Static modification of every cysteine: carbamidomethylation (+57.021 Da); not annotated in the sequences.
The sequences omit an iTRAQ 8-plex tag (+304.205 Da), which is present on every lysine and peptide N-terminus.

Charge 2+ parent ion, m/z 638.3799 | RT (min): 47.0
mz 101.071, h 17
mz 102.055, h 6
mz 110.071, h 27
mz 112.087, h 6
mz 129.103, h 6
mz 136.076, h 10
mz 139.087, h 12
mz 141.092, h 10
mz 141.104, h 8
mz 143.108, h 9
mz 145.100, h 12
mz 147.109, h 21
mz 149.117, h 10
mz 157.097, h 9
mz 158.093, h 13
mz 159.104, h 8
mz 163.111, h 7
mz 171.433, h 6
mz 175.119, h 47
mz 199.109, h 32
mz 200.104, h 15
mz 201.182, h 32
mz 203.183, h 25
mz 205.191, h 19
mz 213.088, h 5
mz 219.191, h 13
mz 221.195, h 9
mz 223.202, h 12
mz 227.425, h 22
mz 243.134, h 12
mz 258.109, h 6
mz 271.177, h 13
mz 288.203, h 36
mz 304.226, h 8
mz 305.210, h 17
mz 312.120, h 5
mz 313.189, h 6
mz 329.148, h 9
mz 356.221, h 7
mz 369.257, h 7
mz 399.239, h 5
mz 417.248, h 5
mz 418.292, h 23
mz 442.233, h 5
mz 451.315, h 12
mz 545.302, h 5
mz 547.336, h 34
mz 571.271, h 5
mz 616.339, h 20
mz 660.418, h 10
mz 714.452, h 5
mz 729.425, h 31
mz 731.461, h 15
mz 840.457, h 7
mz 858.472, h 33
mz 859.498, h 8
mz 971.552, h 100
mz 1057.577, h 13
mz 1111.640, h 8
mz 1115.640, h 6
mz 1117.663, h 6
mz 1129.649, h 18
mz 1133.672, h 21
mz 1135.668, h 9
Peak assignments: 971.55: b(6)-NH3, 175.12: y(1), 288.20: y(2), 547.34: b(2), 858.47: y(7), 729.43: y(6), 418.29: b(1), 616.34: y(5), 101.07: imm Q, 731.46: b(4), 200.10: internal AQ, 158.09: y(1)-NH3, 271.18: y(2)-NH3, 243.13: internal EL, 660.42: b(3), 329.15: internal AQE, 840.46: y(7)-H2O, 112.09: imm R-NH3, 102.06: imm E, 313.19: internal LAQ, 258.11: internal QE, 545.30: y(4), 399.24: y(3)-H2O, 442.23: internal ELAQ, 417.25: y(3)
Top hit: LELAQELR - firm
Monoisotopic mass: 1274.7501 Da
Bond coverage: 7 of 7
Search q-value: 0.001
Precursor neutral mass: 1274.745 Da
Order taken from the database: none

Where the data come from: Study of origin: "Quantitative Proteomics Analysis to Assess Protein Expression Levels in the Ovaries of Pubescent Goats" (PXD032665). Species of origin: Capra hircus. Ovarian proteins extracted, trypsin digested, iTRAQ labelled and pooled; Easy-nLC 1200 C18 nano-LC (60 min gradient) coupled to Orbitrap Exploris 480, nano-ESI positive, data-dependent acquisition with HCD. Sample details: strain: Anhui white goat; material: ovary; itraq mix: prepubertal and pubertal ovaries. Enzymatic digestion was performed using trypsin.